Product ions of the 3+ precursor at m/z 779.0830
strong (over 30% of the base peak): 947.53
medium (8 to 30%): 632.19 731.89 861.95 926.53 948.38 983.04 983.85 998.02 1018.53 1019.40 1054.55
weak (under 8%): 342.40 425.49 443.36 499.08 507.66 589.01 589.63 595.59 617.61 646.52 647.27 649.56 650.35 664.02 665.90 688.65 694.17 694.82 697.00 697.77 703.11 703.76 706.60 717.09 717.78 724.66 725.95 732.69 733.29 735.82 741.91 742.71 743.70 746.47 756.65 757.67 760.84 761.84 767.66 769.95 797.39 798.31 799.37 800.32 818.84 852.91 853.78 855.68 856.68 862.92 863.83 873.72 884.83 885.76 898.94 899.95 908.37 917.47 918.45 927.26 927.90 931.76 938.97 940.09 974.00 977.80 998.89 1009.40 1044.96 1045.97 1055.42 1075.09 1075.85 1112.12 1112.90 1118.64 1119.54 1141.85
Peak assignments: 649.56 is y12++; 998.02 is y19++; 1054.55 is y20++ +L; 443.36 is b4+; 646.52 is b12++
Leading candidate: IDLTPAQDALRPLQDAANSVAR - fairly confident, 90%
PTMs: none
Elemental formula: C99H167N31O34
Precursor mass error: -0.9 ppm
Explained intensity: 8%
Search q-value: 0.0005
Protein match: Plastid lipid-associated protein/fibrillin conserved domain-containing protein (SELMODRAFT_163532, D8QPE0)
Position in protein: 248-269
Measured neutral mass: 2334.227 Da
Order not shown by the fragments: I1-D2, P5-L10, R11-P12, L13-R22

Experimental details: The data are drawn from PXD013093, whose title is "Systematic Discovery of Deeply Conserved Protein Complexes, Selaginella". Sample origin: Selaginella moellendorffii. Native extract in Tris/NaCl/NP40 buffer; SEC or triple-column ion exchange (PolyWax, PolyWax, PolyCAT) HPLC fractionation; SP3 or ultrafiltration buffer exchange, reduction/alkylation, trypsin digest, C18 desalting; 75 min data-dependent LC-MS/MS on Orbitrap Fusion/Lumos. The sample: run type: fraction series; material: green tissue; extract: native protein extract, size exclusion chromatography; fraction: SEC fraction 23. The proteins had been digested by trypsin. These spectra were measured on Orbitrap Fusion Lumos. Fragment tolerance: 0.5 m/z.